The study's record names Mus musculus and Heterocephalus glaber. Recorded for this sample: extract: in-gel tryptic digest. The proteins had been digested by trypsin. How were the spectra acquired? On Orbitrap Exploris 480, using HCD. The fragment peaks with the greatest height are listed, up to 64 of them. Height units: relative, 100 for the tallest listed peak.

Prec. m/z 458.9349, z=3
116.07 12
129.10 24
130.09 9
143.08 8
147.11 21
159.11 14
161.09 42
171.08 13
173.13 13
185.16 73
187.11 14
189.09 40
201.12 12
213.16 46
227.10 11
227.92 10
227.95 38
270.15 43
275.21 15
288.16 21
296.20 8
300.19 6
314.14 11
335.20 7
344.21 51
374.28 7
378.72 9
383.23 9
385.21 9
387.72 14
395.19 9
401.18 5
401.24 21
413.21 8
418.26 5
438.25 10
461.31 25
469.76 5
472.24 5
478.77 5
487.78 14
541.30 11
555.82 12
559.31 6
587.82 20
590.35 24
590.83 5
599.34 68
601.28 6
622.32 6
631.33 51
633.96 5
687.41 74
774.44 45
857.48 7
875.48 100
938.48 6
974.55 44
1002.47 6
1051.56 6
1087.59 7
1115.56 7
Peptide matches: {"TSVIVTSPESVKK": "99%"}
Formula: C60H107N15O21 | Calculated mass: 1373.7766 Da | Precursor mass error: +4.6 ppm | Bond coverage: 11 of 12 | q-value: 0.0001 | Precursor neutral mass: 1373.783 Da | Residues the ladder does not order: T1-S2
Identified fragments: 129.10: y1-H2O, 130.09: y1-NH3, 147.11: y1, 159.11: SV-CO internal, 161.09: a2, 171.08: b2-H2O, 173.13: VT-CO internal, 185.16: VI-CO internal, 187.11: SV internal, 189.09: b2, 201.12: VT internal, 213.16: VI internal, 227.10: PE internal, 270.15: b3-H2O, 275.21: y2, 288.16: b3, 300.19: SVI internal, 314.14: SPE internal, 335.20: y6-H2O++, 344.21: y6++, 374.28: y3, 378.72: y7-H2O++, 383.23: b4-H2O, 385.21: VTSP internal, 387.72: y7++, 401.24: b4, 413.21: PESV internal, 438.25: y8++, 461.31: y4, 478.77: y9-H2O++, 487.78: y9++, 541.30: PESVK internal, 590.35: y5, 687.41: y6, 774.44: y7, 857.48: y8-H2O, 875.48: y8, 974.55: y9